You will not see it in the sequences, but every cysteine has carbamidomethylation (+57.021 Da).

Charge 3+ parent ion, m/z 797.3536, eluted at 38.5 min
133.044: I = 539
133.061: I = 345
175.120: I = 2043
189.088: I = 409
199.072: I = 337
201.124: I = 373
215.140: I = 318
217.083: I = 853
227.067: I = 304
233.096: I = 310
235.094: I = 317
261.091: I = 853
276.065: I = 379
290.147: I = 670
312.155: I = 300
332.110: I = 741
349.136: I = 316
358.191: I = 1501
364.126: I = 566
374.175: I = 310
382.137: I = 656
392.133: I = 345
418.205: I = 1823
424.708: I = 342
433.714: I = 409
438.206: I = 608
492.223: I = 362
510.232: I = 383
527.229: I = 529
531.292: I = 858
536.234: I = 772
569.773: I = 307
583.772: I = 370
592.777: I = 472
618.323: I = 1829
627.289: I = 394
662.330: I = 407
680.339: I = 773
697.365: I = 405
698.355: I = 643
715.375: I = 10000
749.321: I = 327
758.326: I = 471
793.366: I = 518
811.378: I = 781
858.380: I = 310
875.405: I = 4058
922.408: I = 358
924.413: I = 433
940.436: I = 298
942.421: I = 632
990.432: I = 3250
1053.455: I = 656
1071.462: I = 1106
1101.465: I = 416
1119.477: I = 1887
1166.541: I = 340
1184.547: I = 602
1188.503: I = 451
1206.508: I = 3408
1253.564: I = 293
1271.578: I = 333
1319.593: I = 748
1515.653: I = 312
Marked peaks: y1+ at 175.120 | y2+ at 290.147 | y3+ at 418.205 | y4+ at 531.292 | y5+ at 618.323 | y6+ at 715.375 | y6++ at 358.191 | y7+ at 875.405 | y7++ at 438.206 | y8+ at 990.432 | y9+ at 1119.477 | y10+ at 1206.508 | y11+ at 1319.593 | b3+ at 382.137 | b4+ at 510.232 | b6+ at 680.339 | b7+ at 811.378 | b8+ at 942.421 | b9+ at 1071.462 | b9++ at 536.234 | b10+ at 1184.547 | b10++ at 592.777 | b11+ at 1271.578 | b13+ at 1515.653 | b13++ at 758.326 | y6-H2O+ at 697.365 | y6-NH3+ at 698.355 | y7-NH3+ at 858.380 | y9-H2O+ at 1101.465 | y10-H2O+ at 1188.503 | b2-H2O+ at 227.067 | b3-H2O+ at 364.126 | b4-H2O+ at 492.223 | b6-H2O+ at 662.330 | b7-H2O+ at 793.366 | b8-H2O+ at 924.413 | b9-H2O+ at 1053.455 | b9-H2O++ at 527.229 | b10-H2O+ at 1166.541 | b10-H2O++ at 583.772 | b11-H2O+ at 1253.564 | b11-H2O++ at 627.289 | b13-H2O++ at 749.321 | a2+ at 217.083 | int LS at 201.124 | int ME-CO at 233.096 | int ME at 261.091 | int DC at 276.065 | int SED at 332.110 | int MEL at 374.175 | int MME at 392.133 | Imm-C(cam) at 133.044
Likeliest peptide: EDHKGLMMELSEDCPSIQDR
Reliability: 0.99
Chemical formula: C96H156N28O37S3
Theoretical neutral mass: 2389.0348 Da
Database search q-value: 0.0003
From protein: Gamma-crystallin C (CRYGC, P07315)
Location: 96-115
Protein's organism: Homo sapiens
Residues the ladder does not order: E1-H3, G5-L6

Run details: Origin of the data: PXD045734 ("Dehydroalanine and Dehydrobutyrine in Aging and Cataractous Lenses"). Species: Homo sapiens. The protein sample was treated with trypsin for digestion. Acquisition details: instrument Q Exactive, fragmentation HCD.